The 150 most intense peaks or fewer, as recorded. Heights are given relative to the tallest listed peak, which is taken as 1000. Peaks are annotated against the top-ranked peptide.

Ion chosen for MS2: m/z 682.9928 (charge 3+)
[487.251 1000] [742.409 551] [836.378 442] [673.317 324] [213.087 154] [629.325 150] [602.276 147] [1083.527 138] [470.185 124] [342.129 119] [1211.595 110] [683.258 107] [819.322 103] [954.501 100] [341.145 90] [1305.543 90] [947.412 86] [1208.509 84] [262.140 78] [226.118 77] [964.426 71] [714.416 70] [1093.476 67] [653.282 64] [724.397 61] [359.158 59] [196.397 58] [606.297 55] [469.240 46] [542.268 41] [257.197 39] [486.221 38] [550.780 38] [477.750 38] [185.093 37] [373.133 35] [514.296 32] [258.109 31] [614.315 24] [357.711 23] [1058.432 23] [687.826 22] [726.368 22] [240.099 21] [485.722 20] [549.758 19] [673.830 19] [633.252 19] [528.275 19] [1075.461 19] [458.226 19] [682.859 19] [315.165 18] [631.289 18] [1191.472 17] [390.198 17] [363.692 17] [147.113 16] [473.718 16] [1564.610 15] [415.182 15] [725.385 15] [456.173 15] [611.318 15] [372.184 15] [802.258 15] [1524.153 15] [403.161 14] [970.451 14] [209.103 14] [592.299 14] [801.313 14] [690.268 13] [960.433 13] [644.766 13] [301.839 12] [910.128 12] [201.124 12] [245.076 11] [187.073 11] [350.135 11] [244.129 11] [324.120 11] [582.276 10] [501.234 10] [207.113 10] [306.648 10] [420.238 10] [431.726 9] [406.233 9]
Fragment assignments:
147.113  y1
185.093  int. PD-CO
187.073  int. GE
213.087  int. PD
226.118  int. PQ
240.099  int. EQ-H2O
244.129  y4++
245.076  int. ED
257.197  b2
258.109  int. EQ
262.140  y2
306.648  b6-NH3++
315.165  b6++
324.120  int. PDE-H2O
341.145  int. DPQ
342.129  int. PDE
350.135  int. YAD
372.184  y3-H2O
373.133  int. DEQ
390.198  y3
415.182  int. GEDI
420.238  b8++
456.173  int. DPQD
469.240  y4-H2O
470.185  int. PDEQ
473.718  y8-H2O++
477.750  b9++
487.251  y4
514.296  b5
542.268  b10++
602.276  y5
606.297  b11++
611.318  b6-H2O
629.325  b6
633.252  int. PDEQY
644.766  y11-NH3++
653.282  y11++
673.317  y6
687.826  b12++
714.416  a7
724.397  b7-H2O
725.385  b7-NH3
742.409  b7
836.378  y7
947.412  y8-NH3
954.501  b9
964.426  y8
1075.461  y9-H2O
1083.527  b10
1093.476  y9
1191.472  y10-NH3
1208.509  y10
1211.595  b11
1305.543  y11
Proposed sequence: KKAGEDIPDEQYADPQDK
Chance of being right: 99%
PTMs: none | Calculated mass: 2045.9542 Da | Explained intensity: 85% | From protein: GPN-loop GTPase 3 (SMACR_04317, A0A8S9A500) | Location: 211-228 | Protein's organism: Sordaria macrospora | Measured neutral mass: 2045.957 Da

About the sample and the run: The sample was obtained from Sordaria macrospora. Experimental condition: strain: R19027 (wild type); genotype: wild type; genome: PRJNA391581; material: mycelium; time: 7 days; medium: BMM liquid medium; method: trypsin digestion, pH 8. The sample was digested using trypsin.